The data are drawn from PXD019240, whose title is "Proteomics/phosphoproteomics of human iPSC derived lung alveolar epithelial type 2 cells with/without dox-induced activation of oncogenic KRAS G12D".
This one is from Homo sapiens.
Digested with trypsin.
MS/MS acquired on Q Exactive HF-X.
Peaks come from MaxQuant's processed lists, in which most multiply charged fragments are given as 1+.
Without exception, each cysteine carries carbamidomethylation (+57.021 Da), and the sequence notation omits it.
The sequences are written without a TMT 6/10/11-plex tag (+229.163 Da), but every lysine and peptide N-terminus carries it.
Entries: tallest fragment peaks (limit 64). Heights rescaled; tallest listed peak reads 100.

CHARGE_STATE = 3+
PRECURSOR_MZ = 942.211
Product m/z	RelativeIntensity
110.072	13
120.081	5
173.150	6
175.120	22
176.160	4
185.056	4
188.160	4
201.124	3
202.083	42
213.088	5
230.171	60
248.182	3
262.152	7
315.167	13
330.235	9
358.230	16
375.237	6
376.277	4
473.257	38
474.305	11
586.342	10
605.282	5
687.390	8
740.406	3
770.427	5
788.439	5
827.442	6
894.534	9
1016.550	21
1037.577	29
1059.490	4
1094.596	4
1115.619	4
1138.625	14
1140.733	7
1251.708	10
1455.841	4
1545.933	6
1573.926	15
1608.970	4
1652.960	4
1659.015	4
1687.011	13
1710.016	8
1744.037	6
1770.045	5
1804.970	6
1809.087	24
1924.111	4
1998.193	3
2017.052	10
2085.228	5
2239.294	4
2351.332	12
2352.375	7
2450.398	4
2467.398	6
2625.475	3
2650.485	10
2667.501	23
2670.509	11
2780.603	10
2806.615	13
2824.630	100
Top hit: QDLTTLDVTKLTPLSHEVISR - very strong
Modified residues: only the fixed ones | Chemical formula: C119[13C]8H216N30[15N]2O39 | Calculated mass: 2823.6112 Da | Matched intensity: 72% | Bond coverage: 18 of 20 | Precursor neutral mass: 2823.611 Da | Residues the ladder does not order: P13-L14, H16-E17
Matched peaks:
immonium H 110.072
y1 175.120
int. VT 201.124
whole tag 230.171
y2 262.152
a1 330.235
b1 358.230
y3 375.237
b2 473.257
y4 474.305
b3 586.342
b4 687.390
y6 740.406
b5-H2O 770.427
b5 788.439
y7 827.442
b12^2 894.534
b7 1016.550
y9 1037.577
b8 1115.619
y10 1138.625
y11 1251.708
a10 1545.933
b10 1573.926
y12 1608.970
a11 1659.015
b11 1687.011
y13 1710.016
b12-H2O 1770.045
y14 1809.087
y15 1924.111
b14 1998.193
b15 2085.228
y18 2239.294
b17 2351.332
y19 2352.375
b18 2450.398
y20 2467.398
parent 2824.630